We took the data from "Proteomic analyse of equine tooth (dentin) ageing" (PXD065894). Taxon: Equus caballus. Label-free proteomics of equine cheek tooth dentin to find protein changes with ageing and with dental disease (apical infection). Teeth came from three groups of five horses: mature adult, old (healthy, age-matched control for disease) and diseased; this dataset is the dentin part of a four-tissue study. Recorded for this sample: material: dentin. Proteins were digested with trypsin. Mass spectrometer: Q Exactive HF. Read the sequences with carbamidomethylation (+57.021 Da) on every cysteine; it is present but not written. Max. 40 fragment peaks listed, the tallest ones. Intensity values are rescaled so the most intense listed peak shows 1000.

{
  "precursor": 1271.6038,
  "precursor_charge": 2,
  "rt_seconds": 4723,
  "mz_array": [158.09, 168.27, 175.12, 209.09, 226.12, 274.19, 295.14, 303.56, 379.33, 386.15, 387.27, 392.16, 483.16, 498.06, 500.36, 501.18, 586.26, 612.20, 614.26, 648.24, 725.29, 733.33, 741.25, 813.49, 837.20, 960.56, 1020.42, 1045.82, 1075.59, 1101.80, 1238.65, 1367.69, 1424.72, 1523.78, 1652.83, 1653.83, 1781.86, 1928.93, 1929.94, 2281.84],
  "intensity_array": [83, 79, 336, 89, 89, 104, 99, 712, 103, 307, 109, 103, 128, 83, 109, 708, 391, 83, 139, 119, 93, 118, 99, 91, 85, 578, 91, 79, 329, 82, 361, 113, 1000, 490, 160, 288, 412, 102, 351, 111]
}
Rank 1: KN(-17.03)CDLFEEVGEYDFQNALIVR (confidence 35%)
Precursor neutral mass: 2541.193 Da
Assigned peaks:
m/z 158.09: y1-NH3
m/z 175.12: y1
m/z 209.09: b2-NH3
m/z 226.12: b2
m/z 274.19: y2
m/z 386.15: b3
m/z 387.27: y3
m/z 483.16: b4-H2O
m/z 500.36: y4
m/z 501.18: b4
m/z 586.26: a5
m/z 614.26: b5
m/z 725.29: b12-H2O^2
m/z 813.49: y7
m/z 960.56: y8
m/z 1075.59: y9
m/z 1238.65: y10
m/z 1367.69: y11
m/z 1424.72: y12
m/z 1523.78: y13
m/z 1652.83: y14
m/z 1653.83: y14 iso1
m/z 1781.86: y15
m/z 1928.93: y16